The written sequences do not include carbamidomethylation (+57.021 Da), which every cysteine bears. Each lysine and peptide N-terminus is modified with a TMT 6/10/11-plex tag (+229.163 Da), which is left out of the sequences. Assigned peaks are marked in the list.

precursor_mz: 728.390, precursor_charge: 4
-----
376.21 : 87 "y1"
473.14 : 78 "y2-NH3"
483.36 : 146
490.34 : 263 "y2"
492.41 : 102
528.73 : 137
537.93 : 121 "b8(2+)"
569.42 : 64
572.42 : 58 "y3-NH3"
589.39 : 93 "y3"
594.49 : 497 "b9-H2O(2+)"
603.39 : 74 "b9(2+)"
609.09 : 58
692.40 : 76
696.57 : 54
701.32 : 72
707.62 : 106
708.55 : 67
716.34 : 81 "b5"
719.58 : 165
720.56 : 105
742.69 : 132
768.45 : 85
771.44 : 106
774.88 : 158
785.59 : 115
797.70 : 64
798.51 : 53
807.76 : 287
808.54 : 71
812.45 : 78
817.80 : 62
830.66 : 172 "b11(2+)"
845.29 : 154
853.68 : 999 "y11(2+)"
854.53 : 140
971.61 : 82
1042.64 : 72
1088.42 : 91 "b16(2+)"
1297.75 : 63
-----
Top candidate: QATEGPCTMPKPGVFDFVNK - probable
Mods: only the fixed ones; Molecular formula: C122[13C]12H211N28[15N]3O36S2; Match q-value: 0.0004; Source protein: Enoyl-CoA delta isomerase 2 (Eci2, Q5XIC0); Location: 69-88; Observed mass: 2909.531 Da; Order not fixed by the main ion series: Q1-G5, P6-T8, P10-K11, P12-D16

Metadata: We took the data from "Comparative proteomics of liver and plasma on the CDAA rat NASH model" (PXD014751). The sample was sourced from Rattus norvegicus. Sample details: strain: Han Wistar (RjHan:WI); time: 12 weeks on diet; diet: CDAA and CSAA animals mixed in one TMT plex. The protease here was trypsin. Fragment spectra were generated by CID and measured on Orbitrap Fusion Lumos. MS2 resolution: low (0.5 m/z tolerance).